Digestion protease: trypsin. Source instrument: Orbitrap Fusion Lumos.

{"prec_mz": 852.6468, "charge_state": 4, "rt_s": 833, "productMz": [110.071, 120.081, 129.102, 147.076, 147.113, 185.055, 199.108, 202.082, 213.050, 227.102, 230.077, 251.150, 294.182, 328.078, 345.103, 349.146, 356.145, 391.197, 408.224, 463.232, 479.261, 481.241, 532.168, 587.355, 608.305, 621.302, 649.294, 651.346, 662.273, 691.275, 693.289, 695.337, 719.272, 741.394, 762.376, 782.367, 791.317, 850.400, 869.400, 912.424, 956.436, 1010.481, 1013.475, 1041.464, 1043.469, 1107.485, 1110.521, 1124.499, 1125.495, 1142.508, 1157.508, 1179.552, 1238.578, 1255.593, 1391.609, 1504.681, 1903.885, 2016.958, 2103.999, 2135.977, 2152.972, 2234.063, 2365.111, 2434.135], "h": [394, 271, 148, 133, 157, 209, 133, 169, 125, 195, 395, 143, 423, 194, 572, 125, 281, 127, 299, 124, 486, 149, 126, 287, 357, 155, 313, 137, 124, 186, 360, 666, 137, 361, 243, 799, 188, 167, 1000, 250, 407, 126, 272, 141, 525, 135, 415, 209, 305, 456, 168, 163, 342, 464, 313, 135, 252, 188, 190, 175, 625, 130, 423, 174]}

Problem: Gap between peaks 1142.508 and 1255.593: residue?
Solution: The observed gap, 113.085, agrees with the residue mass of leucine or isoleucine (L/I), 113.084.

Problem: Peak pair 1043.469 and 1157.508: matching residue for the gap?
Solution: Taking the difference yields 114.039, in agreement with asparagine (N), residue mass 114.043.

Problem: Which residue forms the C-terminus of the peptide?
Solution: Lysine, written K.

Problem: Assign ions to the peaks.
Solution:
| m/z | ion |
|---|---|
| 147.11 | y1 +K |
| 294.18 | y2 +F |
| 408.22 | y3 +N |
| 479.26 | y4 +A |
| 608.31 | y5 +E |
| 695.34 | y6 +S |
| 782.37 | y7 +S |
| 869.40 | y8 +S |
| 956.44 | y9 +S |
| 1043.47 | y10 +S |
| 1157.51 | y11 +N |
| 1391.61 | y13 +SF |
| 1504.68 | y14 +L |
| 2152.97 | y20 |
| 230.08 | b2 +DN |
| 345.10 | b3 +D |
| 662.27 | b6 +FGI |
| 912.42 | b8 +LH |
| 1041.46 | b9 +E |
| 1142.51 | b10 +T |
| 1255.59 | b11 +L |
| 1903.89 | b17 |
| 2016.96 | b18 +L |
| 2104.00 | b19 +S |
| 2365.11 | b21 +FN |
| 129.10 | y1-H2O |
| 391.20 | y3-NH3 |
| 213.05 | b2-NH3 |
| 328.08 | b3-NH3 |
| 532.17 | b5-NH3 |
| 1124.50 | b10-H2O |
| 1125.50 | b10-NH3 |
| 1238.58 | b11-NH3 |
| 2434.14 | b22-H2O |
| 202.08 | a2 |
| 1013.48 | a9 |
| 199.11 | int PE-CO |
| 227.10 | int PE |
| 251.15 | int LH |
| 356.15 | int PEE |
| 481.24 | int LHET |
| 649.29 | int PEEVGH |
| 110.07 | imm. H |
| 120.08 | imm. F |

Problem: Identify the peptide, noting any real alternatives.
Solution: DNDFGILHETLPEEVGHLSFNSSSSSEANFK [confident]